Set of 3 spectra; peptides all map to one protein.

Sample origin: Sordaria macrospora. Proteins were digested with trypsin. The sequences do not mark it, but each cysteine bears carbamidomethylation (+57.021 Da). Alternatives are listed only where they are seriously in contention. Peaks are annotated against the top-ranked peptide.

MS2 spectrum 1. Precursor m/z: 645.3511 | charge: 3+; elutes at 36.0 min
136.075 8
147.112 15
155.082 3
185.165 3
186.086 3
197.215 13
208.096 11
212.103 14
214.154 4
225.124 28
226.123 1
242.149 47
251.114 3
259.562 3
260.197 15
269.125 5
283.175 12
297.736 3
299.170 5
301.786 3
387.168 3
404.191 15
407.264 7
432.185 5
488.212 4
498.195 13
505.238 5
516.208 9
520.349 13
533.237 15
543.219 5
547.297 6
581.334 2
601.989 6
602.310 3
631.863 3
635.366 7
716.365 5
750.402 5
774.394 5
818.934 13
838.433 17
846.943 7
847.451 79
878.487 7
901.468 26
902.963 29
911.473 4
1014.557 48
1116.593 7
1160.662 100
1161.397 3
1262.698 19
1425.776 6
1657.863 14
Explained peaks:
147.112	y(1)+
260.197	y(2)+
407.264	y(3)+
520.349	y(4)+
750.402	y(6)+
878.487	y(7)+
1160.662	y(10)+
846.943	y(15)++
242.149	b(2)+
299.170	b(3)+
838.433	y(15)-NH3++
225.124	b(2)-NH3+
214.154	a(2)+
155.082	int. GP
186.086	int. QG
212.103	int. PN
269.125	int. GPN
283.175	int. PGK
432.185	int. GPNY
136.075	imm(Y)
Peptide call: IQGPNYTPGKKDDLFIK
Estimated confidence: 0.99

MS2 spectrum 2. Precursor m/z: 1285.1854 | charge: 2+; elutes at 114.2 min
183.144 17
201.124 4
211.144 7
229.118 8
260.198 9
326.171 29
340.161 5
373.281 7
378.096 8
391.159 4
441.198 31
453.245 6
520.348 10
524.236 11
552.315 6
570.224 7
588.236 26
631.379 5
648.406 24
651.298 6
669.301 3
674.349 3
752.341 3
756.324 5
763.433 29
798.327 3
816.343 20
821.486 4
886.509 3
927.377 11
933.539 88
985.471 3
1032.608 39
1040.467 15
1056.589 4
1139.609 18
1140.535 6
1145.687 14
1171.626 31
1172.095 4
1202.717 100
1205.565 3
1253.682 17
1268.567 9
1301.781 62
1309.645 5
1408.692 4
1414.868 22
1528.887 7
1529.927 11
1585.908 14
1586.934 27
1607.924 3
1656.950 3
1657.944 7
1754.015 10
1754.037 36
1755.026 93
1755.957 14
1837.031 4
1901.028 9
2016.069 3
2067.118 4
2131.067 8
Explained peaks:
260.198	y(2)+
373.281	y(3)+
520.348	y(4)+
648.406	y(5)+
763.433	y(6)+
933.539	y(8)+
1032.608	y(9)+
1145.687	y(10)+
1202.717	y(11)+
1301.781	y(12)+
1414.868	y(13)+
1528.887	y(14)+
1585.908	y(15)+
1656.950	y(16)+
1754.015	y(17)+
1901.028	y(18)+
2016.069	y(19)+
229.118	b(2)+
326.171	b(3)+
669.301	b(6)+
816.343	b(7)+
1268.567	b(12)+
631.379	y(5)-NH3+
2067.118	y(20)-CH4SO+
651.298	b(6)-H2O+
752.341	b(7)-CH4SO+
798.327	b(7)-H2O+
201.124	a(2)+
211.144	int. PI
340.161	int. PAGN
378.096	int. DDM[Oxidation]
391.159	int. DQF
441.198	int. PIDD
453.245	int. PAGNI
552.315	int. PAGNIV
588.236	int. PIDDM[Oxidation]
Peptide call: VEPIDDM[Oxidation]PAGNIVGLVGIDQFLLK
Estimated confidence: 0.99

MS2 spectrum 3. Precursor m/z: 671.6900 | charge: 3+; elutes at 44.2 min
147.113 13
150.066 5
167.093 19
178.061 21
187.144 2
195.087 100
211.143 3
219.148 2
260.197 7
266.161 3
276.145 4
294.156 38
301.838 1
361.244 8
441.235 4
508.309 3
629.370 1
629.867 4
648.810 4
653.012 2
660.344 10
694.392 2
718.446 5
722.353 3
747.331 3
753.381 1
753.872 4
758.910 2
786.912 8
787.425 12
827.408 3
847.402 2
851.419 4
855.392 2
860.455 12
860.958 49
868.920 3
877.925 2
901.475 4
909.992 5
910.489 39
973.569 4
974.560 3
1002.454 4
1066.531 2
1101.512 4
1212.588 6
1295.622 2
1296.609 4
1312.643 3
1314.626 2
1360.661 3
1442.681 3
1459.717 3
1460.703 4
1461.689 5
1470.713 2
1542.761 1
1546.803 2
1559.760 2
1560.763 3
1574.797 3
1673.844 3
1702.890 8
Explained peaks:
147.113	y(1)+
260.197	y(2)+
361.244	y(3)+
508.309	y(4)+
718.446	y(6)+
973.569	y(9)+
629.370	y(11)++
786.912	y(14)++
860.455	y(15)++
909.992	y(16)++
195.087	b(2)+
294.156	b(3)+
1295.622	b(12)+
753.381	b(14)++
1702.890	y(15)-NH3+
901.475	y(16)-NH3++
276.145	b(3)-H2O+
868.920	b(16)-NH3++
167.093	a(2)+
266.161	a(3)+
211.143	int. PL
Peptide call: GHVFGEEQRPGTPLFTIK
Estimated confidence: 0.99

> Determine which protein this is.
Elongation factor 2 (SMACR_00852, A0A8S9A7J5).

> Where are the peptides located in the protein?
IQGPNYTPGKKDDLFIK (414-430), VEPIDDMPAGNIVGLVGIDQFLLK (443-466), GHVFGEEQRPGTPLFTIK (753-770).

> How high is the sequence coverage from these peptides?
Of 844 residues, they cover 59 (7%).